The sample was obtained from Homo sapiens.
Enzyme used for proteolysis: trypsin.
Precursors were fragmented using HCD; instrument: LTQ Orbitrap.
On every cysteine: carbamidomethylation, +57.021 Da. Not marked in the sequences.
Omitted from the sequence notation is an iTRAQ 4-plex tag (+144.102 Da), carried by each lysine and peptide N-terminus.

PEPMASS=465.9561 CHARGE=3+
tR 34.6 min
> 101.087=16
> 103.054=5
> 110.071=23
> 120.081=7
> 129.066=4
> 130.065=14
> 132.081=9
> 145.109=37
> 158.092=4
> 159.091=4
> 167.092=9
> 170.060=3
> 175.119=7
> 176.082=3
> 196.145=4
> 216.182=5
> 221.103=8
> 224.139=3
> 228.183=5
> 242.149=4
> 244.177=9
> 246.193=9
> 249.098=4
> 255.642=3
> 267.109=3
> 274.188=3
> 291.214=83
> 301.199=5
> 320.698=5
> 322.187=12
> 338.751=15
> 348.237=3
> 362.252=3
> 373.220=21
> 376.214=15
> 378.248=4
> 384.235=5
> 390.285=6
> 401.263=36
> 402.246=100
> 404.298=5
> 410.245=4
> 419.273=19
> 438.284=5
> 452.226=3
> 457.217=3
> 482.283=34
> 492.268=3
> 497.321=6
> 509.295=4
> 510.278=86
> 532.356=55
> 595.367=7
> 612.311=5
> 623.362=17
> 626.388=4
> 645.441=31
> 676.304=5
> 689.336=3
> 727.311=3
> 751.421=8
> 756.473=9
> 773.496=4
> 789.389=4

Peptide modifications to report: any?
Yes. Reportable: deamidation on Q2.

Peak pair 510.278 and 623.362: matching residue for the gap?
They sit 113.084 apart, and that matches leucine or isoleucine (L/I) (residue mass 113.084).

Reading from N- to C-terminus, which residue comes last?
K, that is, lysine.

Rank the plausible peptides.
VQ(+0.98)HIQLLQK (secure)

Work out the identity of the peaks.
imm H 110.071; intact tag 145.109; a1 216.182; int IQ 242.149; b1 244.177; b3++ 255.642; int Q(+0.98)H 267.109; y1-NH3 274.188; y1 291.214; b2 373.220; b5++ 376.214; y2-H2O 401.263; y2-NH3 402.246; y2 419.273; a3 482.283; b3-H2O 492.268; b3 510.278; y3 532.356; a4 595.367; b4 623.362; y4 645.441; b5 751.421; y5-NH3 756.473; y5 773.496

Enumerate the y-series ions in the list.
y1, y2, y3, y4 and y5.